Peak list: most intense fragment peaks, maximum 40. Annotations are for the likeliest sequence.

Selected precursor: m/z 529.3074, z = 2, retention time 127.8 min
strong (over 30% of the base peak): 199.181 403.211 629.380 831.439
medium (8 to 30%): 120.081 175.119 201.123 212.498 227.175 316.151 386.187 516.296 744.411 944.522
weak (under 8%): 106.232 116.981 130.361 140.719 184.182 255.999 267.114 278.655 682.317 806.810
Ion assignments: 175.12 (y1) | 403.21 (y3) | 516.30 (y4) | 629.38 (y5) | 744.41 (y6) | 831.44 (y7) | 944.52 (y8) | 227.18 (b2) | 386.19 (y3-NH3) | 199.18 (a2) | 201.12 (LS internal) | 316.15 (LSD internal)
Putative peptide: LLSDLLPMR
Reliability: near certain, 99%
Not ruled out: none close
Elemental formula: C47H84N12O13S | Calculated mass: 1056.6002 Da | Source protein: Broad substrate specificity ATP-binding cassette transporter ABCG2 (ABCG2, Q9UNQ0) | Residues: 474-482 | Measured neutral mass: 1056.600 Da

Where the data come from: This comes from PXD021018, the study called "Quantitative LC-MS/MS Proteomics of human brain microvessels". Species: Homo sapiens. Experimental condition: material: brain microvessels; extract: tryptic peptides (FASP). Protease used: trypsin. Spectra from Q Exactive HF, fragmentation method HCD.